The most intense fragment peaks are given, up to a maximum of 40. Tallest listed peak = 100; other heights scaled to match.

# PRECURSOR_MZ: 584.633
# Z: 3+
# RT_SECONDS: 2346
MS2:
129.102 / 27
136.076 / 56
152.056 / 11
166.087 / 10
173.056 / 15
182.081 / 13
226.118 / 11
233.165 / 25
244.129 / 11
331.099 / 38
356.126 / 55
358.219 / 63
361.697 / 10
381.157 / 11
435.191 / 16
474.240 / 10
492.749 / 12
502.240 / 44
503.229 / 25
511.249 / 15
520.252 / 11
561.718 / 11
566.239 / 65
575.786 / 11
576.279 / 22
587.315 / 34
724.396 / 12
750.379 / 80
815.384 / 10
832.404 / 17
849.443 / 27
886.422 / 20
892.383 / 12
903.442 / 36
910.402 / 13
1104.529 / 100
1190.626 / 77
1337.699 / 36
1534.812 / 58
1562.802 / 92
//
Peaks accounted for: y7 832.404 | y8 +A 903.442 | b5 587.315 | b6 +Y 750.379 | b7 +V 849.443 | b10 +ANR 1190.626 | b11 +F 1337.699 | b13 +PQ 1562.802 | y2-NH3 173.056 | y7-NH3 815.384 | y8-NH3 886.422 | a13 1534.812 | internal-PQ 226.118 | Imm-Y 136.076
Ranked matches:
#1 DTRTIYVANRFPQNG (confidence 99%)
Calculated monoisotopic mass: 1750.8751 Da | Share of listed intensity explained: 47% | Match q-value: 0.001 | Precursor neutral mass: 1750.877 Da

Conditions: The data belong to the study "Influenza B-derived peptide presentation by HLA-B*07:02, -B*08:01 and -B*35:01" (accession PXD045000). The sample was taken from Homo sapiens. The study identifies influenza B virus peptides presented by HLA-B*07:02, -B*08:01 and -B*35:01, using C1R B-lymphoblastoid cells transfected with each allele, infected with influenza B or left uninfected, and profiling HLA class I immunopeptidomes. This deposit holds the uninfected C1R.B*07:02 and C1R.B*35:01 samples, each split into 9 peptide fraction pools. Protease treatment was omitted before the peptides were measured. The instrument in this experiment was Q Exactive.